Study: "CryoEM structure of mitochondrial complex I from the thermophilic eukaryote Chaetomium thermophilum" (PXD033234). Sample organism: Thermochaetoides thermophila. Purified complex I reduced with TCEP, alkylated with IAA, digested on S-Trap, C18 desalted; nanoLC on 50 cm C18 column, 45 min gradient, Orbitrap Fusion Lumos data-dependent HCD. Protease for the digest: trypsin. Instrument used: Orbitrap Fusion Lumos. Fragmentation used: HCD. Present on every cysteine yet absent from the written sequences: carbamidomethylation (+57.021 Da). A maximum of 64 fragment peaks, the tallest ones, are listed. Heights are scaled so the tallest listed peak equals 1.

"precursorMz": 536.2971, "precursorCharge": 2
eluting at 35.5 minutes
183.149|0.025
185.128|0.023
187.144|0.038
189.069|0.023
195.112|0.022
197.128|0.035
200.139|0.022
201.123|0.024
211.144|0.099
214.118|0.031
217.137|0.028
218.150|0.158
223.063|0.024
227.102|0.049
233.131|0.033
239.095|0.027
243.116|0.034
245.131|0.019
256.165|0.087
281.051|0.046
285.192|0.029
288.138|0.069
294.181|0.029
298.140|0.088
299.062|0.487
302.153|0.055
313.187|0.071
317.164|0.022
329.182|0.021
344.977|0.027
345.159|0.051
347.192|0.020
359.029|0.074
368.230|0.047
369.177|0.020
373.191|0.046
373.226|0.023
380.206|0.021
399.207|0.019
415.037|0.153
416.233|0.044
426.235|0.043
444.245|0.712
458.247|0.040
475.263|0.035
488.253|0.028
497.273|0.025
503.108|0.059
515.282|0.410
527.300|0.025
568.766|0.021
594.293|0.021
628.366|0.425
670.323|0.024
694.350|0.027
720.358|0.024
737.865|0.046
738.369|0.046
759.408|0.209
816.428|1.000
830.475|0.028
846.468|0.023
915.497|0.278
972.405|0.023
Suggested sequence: GVVGMLAPEAK [99%]
Elemental formula: C47H82N12O14S; Precursor error: +0.2 ppm; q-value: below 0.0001; Residues the ladder does not order: G1-V2, A10-K11
Ions assigned:
185.128 → int. LA
189.069 → int. GM
200.139 → y2-H2O
201.123 → y2-NH3
217.137 → int. ML-CO
218.150 → y2
227.102 → int. PE
245.131 → int. ML
256.165 → b3
285.192 → a4
288.138 → int. VGM
298.140 → int. APE
302.153 → int. GML
313.187 → b4
329.182 → y3-H2O
347.192 → y3
369.177 → int. APEA
373.191 → int. GMLA
380.206 → y7++
426.235 → y4-H2O
444.245 → y4
458.247 → y9++
497.273 → y5-H2O
515.282 → y5
628.366 → y6
759.408 → y7
816.428 → y8
915.497 → y9